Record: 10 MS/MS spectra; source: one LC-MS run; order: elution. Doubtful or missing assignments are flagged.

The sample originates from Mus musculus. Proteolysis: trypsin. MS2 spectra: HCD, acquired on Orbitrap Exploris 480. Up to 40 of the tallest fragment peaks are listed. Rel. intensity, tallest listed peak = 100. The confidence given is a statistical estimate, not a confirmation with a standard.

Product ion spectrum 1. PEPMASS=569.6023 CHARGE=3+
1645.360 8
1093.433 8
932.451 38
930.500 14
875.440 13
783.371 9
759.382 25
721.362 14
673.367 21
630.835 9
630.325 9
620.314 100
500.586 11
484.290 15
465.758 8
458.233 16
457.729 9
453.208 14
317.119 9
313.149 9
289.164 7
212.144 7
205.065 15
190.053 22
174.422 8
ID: [Acetyl]-M[Oxidation]EEESIKEGSEKPR
ID confidence: 90%
Chemical formula: C69H115N19O29S
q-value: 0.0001
Species: Mus musculus
Peak assignments: 190.05 b1, 453.21 b7^2, 465.76 y8^2, 630.33 y11^2, 673.37 y6, 759.38 y13^2, 930.50 y8

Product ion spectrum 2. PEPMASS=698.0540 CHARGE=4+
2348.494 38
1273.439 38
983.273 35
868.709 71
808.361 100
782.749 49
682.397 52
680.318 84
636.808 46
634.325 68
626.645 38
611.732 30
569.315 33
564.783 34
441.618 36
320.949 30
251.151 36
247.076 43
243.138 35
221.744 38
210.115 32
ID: LHNENAEMDSDSSSSGTETDLHGSLR
ID confidence: 90%
Chemical formula: C109H173N35O49S
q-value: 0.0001
Species: Mus musculus
Peak assignments: 251.15 b2, 564.78 y10^2, 569.32 y5, 636.81 y12^2, 680.32 y13^2, 682.40 y6, 808.36 b7

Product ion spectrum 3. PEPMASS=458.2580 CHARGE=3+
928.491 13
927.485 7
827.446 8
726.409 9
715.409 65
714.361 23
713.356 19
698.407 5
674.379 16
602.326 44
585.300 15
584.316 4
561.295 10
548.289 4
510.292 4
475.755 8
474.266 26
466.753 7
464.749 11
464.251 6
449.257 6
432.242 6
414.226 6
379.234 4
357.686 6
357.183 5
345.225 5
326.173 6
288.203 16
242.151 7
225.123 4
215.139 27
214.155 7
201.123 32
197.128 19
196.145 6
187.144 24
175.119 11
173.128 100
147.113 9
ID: IDREVLHSYLK
ID confidence: 90%
Chemical formula: C62H101N17O18
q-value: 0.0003
Species: Mus musculus
Peak assignments: 147.11 y1, 201.12 a2, 432.24 b7^2, 466.75 b8-18^2, 475.76 b8^2, 510.29 y4, 548.29 b9-18^2, 726.41 b6

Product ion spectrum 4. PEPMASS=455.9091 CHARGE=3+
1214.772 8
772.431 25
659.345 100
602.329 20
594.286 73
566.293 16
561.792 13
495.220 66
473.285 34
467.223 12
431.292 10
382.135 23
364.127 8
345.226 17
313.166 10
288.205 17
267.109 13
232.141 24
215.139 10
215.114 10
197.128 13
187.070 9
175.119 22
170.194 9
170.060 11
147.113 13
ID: HEDLVLGEQIGR
ID confidence: 99%
Chemical formula: C58H96N18O20
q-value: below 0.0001
Species: Mus musculus
Peak assignments: 175.12 y1, 187.07 internal-GE, 215.11 y2-17, 232.14 y2, 267.11 b2, 345.23 y3, 364.13 b3-18, 382.14 b3, 467.22 a4, 473.29 y4, 495.22 b4, 566.29 a5, 594.29 b5, 602.33 y5, 659.35 y6, 772.43 y7

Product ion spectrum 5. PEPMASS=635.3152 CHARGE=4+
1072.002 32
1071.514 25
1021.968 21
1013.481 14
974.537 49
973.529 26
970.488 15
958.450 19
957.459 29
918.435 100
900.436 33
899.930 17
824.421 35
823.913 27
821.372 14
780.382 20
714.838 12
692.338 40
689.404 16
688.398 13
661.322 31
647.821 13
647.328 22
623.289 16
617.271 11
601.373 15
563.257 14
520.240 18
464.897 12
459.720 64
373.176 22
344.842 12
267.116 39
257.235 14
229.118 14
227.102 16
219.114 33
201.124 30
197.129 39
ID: LSPVVEDGAELHHHVPEGWTGGSK
ID confidence: 90%
Chemical formula: C112H168N32O36
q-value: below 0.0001
Species: Mus musculus
Peak assignments: 201.12 b2, 459.72 y9^2, 692.34 y7, 714.84 y13^2, 821.37 y8, 899.93 y17^2, 900.44 y9-18, 918.44 y9, 957.46 y18^2, 1021.97 y19^2, 1071.51 y20^2

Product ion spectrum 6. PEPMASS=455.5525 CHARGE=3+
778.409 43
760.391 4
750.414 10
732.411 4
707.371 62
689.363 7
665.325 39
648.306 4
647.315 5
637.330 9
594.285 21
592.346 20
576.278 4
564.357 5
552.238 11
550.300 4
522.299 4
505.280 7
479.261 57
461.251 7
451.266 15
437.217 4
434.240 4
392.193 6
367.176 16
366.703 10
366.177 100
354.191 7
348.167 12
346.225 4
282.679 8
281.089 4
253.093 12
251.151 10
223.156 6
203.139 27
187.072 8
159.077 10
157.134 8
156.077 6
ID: [Acetyl]-M[Oxidation]IHM[Oxidation]LNAAAYR
ID confidence: 50%
Not ruled out: something else, probability 50%
Peak assignments: 392.19 y3-17, 648.31 y6-17, 665.33 y6, 778.41 y7

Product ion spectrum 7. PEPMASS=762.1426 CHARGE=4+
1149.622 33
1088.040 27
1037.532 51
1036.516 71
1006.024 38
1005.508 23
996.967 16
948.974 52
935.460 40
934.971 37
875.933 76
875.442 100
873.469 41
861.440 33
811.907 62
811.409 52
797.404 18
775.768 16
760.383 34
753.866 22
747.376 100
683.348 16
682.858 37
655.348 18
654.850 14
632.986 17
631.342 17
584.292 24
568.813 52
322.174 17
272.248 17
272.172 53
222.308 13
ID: RNPQREEIIGNGEQQFIYIENGDVVK
ID confidence: 90%
Chemical formula: C132H209N39O44
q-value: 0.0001
Species: Mus musculus
Peak assignments: 568.81 b9^2, 631.34 y6, 632.99 b16^3, 682.86 b12^2, 747.38 b13^2, 760.38 y7, 811.41 b14^2, 811.91 b14^2 M+1, 873.47 y8, 875.44 b15^2, 948.97 b16^2, 1005.51 b17^2, 1036.52 y9, 1149.62 y10

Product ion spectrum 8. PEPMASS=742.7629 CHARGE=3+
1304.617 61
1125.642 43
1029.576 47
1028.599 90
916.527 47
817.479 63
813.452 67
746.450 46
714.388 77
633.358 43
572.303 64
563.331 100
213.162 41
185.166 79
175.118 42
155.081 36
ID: IYKEVIAVQGPPDGTVLVSIK
ID confidence: 90%
Chemical formula: C103H172N24O30
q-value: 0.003
Species: Mus musculus
Peak assignments: 155.08 internal-GP, 185.17 internal-VI-28, 213.16 internal-VI, 563.33 y11^2, 633.36 b5, 746.45 b6, 817.48 b7, 1028.60 y10, 1125.64 y11

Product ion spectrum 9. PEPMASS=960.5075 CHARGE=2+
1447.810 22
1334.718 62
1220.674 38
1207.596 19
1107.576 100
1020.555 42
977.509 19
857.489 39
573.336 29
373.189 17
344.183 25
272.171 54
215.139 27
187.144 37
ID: TLEELNLSYNGITTVPR
ID confidence: 99%
Chemical formula: C84H138N22O29
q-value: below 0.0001
Species: Mus musculus
Peak assignments: 187.14 a2, 215.14 b2, 272.17 y2, 344.18 b3, 573.34 y5, 857.49 y8, 1020.56 y9, 1107.58 y10, 1220.67 y11, 1334.72 y12, 1447.81 y13

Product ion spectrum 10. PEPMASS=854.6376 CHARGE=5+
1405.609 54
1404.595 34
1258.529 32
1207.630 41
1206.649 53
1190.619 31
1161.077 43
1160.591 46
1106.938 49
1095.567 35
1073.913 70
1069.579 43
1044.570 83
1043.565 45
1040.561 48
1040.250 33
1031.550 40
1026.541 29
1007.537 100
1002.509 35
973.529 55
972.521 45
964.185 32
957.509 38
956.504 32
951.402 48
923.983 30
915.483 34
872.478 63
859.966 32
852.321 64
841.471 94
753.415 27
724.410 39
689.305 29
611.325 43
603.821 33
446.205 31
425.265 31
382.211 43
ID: GAAM[Oxidation]VGSDM[Oxidation]VVTVEFTNPLKETLQNVWIHLDGPGVMRPK
ID confidence: 90%
Chemical formula: C188H302N50O57S3
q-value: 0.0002
Species: Mus musculus
Peak assignments: 382.21 b5-64, 446.21 b5, 603.82 y11^2, 753.42 y13^2, 841.47 y8, 852.32 b9, 859.97 y15^2, 915.48 y16-17^2, 923.98 y16^2, 951.40 b10, 956.50 y9, 957.51 y9 M+1, 964.19 y25^3, 1069.58 y10, 1073.91 y28^3, 1095.57 y19^2, 1106.94 y29^3, 1206.65 y11
Probably mixed in: LQEGYDHSYYFIATFIADHIR, charge 3, m/z 853.75; its peaks: 425.27 y3, 611.33 y5, 724.41 y6, 972.52 y8, 1043.57 y9